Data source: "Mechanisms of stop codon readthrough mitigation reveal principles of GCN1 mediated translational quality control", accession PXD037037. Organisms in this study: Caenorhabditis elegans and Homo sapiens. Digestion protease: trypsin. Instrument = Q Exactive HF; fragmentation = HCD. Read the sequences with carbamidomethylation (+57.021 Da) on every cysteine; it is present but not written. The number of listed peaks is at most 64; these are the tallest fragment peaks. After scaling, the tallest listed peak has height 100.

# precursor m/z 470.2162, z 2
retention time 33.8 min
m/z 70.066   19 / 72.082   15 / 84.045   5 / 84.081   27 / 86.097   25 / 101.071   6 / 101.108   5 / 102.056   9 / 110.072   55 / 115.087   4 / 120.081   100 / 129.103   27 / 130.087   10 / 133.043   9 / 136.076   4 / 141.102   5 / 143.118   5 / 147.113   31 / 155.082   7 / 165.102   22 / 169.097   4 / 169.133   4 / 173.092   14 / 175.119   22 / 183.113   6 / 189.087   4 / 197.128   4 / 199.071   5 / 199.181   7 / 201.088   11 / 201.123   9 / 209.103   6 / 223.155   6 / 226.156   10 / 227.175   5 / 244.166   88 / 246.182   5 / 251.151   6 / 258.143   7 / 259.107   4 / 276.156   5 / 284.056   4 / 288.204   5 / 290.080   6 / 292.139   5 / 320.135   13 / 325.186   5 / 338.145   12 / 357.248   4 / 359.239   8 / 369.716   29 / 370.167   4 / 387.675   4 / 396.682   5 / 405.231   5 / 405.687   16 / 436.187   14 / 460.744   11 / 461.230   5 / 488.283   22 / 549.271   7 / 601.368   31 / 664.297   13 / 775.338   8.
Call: FQDICEK (99%)
PTMs: only the fixed ones
Elemental formula: C40H62N10O14S
Share of listed intensity explained: 37%
Bonds covered: 6 of 6
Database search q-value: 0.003
Protein match: Probable phytanoyl-CoA dioxygenase (ZK550.6, O62515)
Protein positions: 48-54
Protein's organism: Caenorhabditis elegans
Measured neutral mass: 938.418 Da
Peak assignments: {"84.045": "imm. E-H2O", "84.081": "imm. K-NH3", "86.097": "imm. L/I", "101.071": "imm. Q", "101.108": "imm. K", "102.056": "imm. E", "120.081": "imm. F", "129.103": "y1-H2O", "130.087": "y1-NH3", "133.043": "imm. C(cam)", "147.113": "y1", "258.143": "y2-H2O", "259.107": "b2-NH3", "276.156": "y2", "387.675": "y6-H2O++", "396.682": "y6++", "436.187": "y3", "549.271": "y4", "664.297": "y5", "775.338": "y6-NH3"}